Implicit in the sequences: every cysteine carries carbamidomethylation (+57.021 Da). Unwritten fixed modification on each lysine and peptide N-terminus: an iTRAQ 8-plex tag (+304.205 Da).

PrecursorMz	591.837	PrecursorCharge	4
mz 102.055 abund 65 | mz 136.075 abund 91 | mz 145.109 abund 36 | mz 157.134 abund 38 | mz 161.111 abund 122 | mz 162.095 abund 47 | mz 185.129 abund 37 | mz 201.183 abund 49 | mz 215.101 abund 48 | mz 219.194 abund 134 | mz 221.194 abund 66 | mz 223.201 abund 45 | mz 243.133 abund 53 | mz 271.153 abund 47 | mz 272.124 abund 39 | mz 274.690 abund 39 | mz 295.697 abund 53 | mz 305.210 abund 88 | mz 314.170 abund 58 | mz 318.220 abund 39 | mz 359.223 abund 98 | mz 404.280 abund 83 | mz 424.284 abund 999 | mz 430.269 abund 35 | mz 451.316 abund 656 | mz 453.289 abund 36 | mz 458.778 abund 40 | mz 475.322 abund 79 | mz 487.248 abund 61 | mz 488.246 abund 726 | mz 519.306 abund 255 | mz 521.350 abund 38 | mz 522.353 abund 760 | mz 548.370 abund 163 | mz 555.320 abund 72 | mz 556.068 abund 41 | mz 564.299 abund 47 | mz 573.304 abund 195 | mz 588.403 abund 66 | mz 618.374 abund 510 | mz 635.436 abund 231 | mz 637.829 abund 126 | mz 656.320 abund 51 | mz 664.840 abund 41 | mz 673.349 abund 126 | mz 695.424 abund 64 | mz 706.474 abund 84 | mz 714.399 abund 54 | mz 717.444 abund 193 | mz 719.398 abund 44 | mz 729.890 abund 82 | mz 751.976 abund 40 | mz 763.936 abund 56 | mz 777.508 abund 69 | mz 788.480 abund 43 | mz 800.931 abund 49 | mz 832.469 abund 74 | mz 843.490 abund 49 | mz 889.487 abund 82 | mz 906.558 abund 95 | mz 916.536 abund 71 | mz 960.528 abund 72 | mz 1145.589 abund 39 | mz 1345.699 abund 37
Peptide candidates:
  VDVVNGANAEAIEAAIAK picked at isotope +1 (fair, 80%)
  AVIEAAGLEANEEQLAK (speculative, 5%)
Another sequence also explains some of the peaks.
Neutral mass: 2363.319 Da (M+1 peak)
Labelled peaks, taking the likeliest candidate: [(522.353, "y2"), (451.316, "y1"), (618.374, "b3"), (519.306, "b2"), (635.436, "y3"), (717.444, "b4"), (906.558, "y6"), (305.210, "whole tag"), (706.474, "y4"), (404.280, "b1"), (777.508, "y5"), (102.055, "Imm-E"), (314.170, "internal DVV"), (272.124, "internal AEA"), (318.220, "y3^2+")]

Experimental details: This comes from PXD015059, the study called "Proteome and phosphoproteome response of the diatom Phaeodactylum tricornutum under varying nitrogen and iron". The sample comes from Phaeodactylum tricornutum. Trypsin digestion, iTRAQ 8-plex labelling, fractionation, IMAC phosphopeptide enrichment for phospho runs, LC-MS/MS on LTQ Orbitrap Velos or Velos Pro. The sample: material: cells. Proteins were cut into peptides with trypsin. Instrument of acquisition: LTQ Orbitrap Velos.